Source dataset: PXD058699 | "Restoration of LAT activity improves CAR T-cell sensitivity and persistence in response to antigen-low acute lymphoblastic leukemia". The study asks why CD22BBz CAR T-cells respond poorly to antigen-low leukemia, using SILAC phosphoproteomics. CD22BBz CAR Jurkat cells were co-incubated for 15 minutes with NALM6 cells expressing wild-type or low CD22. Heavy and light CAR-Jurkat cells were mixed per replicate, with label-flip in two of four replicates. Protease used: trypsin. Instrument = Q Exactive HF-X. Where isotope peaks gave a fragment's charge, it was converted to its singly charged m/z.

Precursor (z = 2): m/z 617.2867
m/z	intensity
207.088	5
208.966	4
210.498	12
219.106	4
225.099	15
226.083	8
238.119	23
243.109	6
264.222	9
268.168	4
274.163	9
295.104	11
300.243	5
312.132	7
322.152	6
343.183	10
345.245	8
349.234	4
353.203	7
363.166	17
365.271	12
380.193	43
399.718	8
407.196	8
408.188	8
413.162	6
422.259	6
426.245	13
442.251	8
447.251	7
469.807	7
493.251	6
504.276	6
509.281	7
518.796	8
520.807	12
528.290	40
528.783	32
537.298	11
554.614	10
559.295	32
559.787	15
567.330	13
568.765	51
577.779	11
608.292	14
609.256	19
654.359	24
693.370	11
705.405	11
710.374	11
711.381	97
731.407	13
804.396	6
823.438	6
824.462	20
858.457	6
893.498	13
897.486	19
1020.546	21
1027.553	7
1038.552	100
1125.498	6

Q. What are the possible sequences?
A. QNS(+79.97)LGSSDTLK(+4.03), 0.99

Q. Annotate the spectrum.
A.
| m/z | ion |
|---|---|
| 711.381 | y7 |
| 654.359 | y6 |
| 824.462 | y8 |
| 225.099 | b2-H2O |
| 893.498 | y9-H3PO4 |
| 567.330 | y5 |
| 365.271 | y3 |
| 693.370 | y7-H2O |
| 264.222 | y2 |
| 226.083 | b2-NH3 |
| 447.251 | y9-H3PO4++ |
| 312.132 | b3-H3PO4 |
| 243.109 | b2 |
| 504.276 | y10-H3PO4++ |

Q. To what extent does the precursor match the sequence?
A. The error is +0.1 ppm, given a calculated m/z of 617.2867.